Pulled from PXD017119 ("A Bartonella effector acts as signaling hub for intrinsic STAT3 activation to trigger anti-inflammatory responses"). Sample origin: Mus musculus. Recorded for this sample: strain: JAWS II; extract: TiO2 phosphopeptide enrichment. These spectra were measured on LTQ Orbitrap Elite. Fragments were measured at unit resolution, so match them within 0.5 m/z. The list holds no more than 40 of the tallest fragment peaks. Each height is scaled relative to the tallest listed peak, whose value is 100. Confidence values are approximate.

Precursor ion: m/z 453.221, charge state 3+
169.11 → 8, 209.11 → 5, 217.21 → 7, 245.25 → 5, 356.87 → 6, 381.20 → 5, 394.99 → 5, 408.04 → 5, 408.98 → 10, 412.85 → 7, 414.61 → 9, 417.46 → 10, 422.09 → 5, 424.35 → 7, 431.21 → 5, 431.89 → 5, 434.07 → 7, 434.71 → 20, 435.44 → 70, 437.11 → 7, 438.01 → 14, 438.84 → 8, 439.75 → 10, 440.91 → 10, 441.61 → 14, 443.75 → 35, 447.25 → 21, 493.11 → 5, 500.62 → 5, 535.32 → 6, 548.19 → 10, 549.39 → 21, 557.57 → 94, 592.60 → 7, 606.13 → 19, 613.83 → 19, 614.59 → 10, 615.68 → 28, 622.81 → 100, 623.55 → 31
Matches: unidentified